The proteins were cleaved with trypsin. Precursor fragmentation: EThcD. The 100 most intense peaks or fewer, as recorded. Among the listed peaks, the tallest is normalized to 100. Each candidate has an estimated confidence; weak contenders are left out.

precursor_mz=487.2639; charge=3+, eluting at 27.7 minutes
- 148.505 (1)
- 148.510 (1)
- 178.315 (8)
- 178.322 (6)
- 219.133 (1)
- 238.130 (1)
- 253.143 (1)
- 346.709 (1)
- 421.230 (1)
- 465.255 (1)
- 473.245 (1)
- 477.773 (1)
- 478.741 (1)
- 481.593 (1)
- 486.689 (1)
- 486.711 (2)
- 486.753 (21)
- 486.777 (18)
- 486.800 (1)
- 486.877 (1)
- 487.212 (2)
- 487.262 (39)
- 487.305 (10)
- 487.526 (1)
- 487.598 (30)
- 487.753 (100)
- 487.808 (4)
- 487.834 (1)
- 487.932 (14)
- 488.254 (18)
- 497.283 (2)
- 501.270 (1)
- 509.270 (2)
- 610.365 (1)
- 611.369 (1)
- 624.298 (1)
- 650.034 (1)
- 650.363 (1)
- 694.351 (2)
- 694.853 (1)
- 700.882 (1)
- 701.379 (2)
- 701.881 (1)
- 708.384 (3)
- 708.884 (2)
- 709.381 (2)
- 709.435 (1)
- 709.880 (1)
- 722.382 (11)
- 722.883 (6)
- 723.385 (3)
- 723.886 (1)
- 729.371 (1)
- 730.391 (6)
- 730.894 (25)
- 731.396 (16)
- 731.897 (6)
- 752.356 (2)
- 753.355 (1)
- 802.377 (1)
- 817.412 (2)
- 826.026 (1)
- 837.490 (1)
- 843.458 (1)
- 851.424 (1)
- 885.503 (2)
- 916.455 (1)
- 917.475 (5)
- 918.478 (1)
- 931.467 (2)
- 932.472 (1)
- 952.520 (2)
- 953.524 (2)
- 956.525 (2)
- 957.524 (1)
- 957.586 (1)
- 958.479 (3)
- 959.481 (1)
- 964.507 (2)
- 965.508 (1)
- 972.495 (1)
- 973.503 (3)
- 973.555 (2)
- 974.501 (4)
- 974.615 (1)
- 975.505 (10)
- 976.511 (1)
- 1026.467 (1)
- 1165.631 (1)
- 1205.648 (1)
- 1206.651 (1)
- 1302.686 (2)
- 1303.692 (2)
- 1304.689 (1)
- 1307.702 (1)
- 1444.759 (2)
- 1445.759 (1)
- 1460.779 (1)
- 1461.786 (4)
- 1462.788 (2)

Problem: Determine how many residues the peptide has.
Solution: Residues: 13.

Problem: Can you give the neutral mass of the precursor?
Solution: 1458.770 Da = 3 × (m/z − 1.00728).

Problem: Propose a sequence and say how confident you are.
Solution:
1) HTLQLVAGDNVHR | high, 99%

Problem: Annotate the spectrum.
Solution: {"509.270": "z(4)", "624.298": "z(5)", "752.356": "z(7)", "851.424": "z(8)", "964.507": "z(9)", "1205.648": "z(11)", "346.709": "b(6)²⁺", "497.283": "c(4)", "610.365": "c(5)", "837.490": "c(8)", "952.520": "c(9)", "1165.631": "c(11)", "1302.686": "c(12)", "965.508": "z(9)+H", "1206.651": "z(11)+H", "1307.702": "z(12)+H", "917.475": "b(9)-H2O", "487.262": "p³⁺", "730.391": "p²⁺", "487.598": "p³⁺ iso1", "611.369": "c(5) iso1", "753.355": "z(7) iso1", "918.478": "b(9)-H2O iso1", "953.524": "c(9) iso1", "1303.692": "c(12) iso1", "1304.689": "c(12) iso2"}

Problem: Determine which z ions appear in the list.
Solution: z4, z5, z7, z8, z9 and z11.

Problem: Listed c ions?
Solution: c4, c5, c8, c9, c11 and c12.